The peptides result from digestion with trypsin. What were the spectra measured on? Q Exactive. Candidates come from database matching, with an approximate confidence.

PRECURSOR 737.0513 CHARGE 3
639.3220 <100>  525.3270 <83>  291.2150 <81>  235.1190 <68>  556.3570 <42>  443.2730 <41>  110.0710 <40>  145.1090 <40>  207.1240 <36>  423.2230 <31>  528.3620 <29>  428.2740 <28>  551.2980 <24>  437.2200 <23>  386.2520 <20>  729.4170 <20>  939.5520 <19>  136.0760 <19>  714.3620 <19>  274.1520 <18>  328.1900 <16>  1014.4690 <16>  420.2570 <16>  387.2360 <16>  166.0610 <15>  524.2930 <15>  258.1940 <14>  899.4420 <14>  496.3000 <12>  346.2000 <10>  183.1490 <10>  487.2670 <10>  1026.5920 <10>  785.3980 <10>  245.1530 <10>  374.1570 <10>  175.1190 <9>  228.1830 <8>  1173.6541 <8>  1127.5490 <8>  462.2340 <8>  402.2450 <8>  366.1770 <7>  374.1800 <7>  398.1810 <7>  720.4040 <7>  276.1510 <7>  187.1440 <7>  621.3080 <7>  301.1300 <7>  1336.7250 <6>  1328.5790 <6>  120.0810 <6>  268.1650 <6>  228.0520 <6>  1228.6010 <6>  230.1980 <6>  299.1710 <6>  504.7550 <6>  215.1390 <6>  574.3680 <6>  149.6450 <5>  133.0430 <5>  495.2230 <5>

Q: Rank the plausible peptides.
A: (itraq4)-ELHDPHYFSPIGFPHK(itraq4) (firm, 99%)

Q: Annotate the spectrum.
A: 110.0710 = imm(H) | 120.0810 = imm(F) | 136.0760 = imm(Y) | 145.1090 = whole tag | 207.1240 = int. PH-CO | 235.1190 = int. PH | 268.1650 = int. PIG | 274.1520 = b1 | 291.2150 = y1 | 301.1300 = int. HY | 328.1900 = y4-NH3++ | 366.1770 = int. LHD | 387.2360 = b2 | 398.1810 = int. PHY | 428.2740 = y2 | 437.2200 = b6++ | 495.2230 = int. YFSP | 496.3000 = a3 | 524.2930 = b3 | 525.3270 = y3 | 621.3080 = b4-H2O | 639.3220 = b4 | 729.4170 = y5 | 939.5520 = y7 | 1026.5920 = y8 | 1173.6541 = y9 | 1336.7250 = y10

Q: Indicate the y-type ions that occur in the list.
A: y1, y2, y3, y5, y7, y8, y9 and y10.

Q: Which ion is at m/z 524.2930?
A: m/z 524.2930 corresponds to b3, i.e. the first 3 residues (ELH), charge 1+.

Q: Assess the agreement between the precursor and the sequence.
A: The deviation from the calculated m/z of 737.0526 is -1.8 ppm.

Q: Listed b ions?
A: b1, b2, b3, b4 and b6.